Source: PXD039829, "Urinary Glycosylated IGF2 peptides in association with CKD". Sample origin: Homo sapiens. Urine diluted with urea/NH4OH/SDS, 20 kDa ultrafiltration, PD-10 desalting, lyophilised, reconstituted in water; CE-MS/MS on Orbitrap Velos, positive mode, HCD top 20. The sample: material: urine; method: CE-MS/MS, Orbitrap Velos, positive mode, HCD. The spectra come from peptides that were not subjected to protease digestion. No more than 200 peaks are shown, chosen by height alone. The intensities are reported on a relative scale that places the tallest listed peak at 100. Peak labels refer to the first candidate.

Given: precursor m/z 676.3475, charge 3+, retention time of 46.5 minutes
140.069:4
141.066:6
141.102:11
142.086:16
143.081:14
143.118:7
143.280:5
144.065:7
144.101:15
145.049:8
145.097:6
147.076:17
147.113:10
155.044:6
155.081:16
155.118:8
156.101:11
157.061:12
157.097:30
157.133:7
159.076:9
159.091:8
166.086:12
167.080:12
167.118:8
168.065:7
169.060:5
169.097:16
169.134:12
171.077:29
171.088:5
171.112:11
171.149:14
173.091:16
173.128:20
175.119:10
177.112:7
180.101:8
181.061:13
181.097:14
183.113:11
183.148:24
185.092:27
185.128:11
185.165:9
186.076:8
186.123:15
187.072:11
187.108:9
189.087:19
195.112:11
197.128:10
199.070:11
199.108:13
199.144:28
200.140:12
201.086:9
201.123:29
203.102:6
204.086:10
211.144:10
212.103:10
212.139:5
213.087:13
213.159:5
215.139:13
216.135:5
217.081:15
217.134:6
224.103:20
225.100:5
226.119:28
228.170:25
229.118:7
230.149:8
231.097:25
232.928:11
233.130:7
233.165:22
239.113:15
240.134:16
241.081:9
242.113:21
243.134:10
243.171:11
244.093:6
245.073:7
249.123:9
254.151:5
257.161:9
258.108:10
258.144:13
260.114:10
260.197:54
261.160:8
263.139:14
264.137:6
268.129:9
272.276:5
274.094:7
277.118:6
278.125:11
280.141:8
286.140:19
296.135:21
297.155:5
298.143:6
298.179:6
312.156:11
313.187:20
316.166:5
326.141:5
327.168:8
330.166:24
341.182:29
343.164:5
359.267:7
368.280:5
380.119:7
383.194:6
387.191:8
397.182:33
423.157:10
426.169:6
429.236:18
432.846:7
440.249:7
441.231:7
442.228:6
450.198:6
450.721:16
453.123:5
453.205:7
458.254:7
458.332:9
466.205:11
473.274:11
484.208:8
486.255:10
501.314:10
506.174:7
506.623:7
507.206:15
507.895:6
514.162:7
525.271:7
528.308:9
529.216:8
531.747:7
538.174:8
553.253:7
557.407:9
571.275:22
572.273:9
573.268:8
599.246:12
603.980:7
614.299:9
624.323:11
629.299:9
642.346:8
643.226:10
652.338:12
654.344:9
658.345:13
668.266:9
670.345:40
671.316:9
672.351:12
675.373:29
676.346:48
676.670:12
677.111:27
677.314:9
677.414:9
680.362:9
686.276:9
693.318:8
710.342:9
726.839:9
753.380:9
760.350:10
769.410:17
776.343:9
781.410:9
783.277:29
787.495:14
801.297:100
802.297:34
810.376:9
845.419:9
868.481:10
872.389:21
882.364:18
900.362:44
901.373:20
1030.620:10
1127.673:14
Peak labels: 260.20 y2, 359.27 y3, 458.33 y4, 557.41 y5, 787.50 y7, 1030.62 y10, 1127.67 y11, 159.08 b2, 296.14 b3, 397.18 b4, 484.21 b5, 599.25 b6, 686.28 b7, 801.30 b8, 900.36 b9, 243.17 y2-NH3, 141.07 b2-H2O, 278.13 b3-H2O, 466.21 b5-H2O, 668.27 b7-H2O, 783.28 b8-H2O, 882.36 b9-H2O, 776.34 b16-H2O^2, 670.35 precursor-H2O^3, 676.35 precursor^3, 224.10 int. PSG-H2O, 240.13 int. GVT-H2O, 242.11 int. PSG, 258.14 int. GVT, 312.16 int. DVP, 330.17 int. VTE, 341.18 int. VPSG, 387.19 int. GVTE, 429.24 int. VTEV, 442.23 int. PSGVT, 571.28 int. PSGVTE, 572.27 int. PSGVTE isotope, 802.30 b8 isotope, 901.37 b9 isotope
Sequences that fit:
* ASHTSDSDVPSGVTEVVVKL (confidence 0.90)
Formula: C86H143N23O33 | Monoisotopic mass: 2026.0219 Da | Intensity explained: 32% | Source protein: Clusterin (CLU, P10909) | Residues: 390-409 | Protein's organism: Homo sapiens | Measured neutral mass: 2026.021 Da | Residues whose order the peaks leave open: A1-S2, S11-V13, T14-E15, K19-L20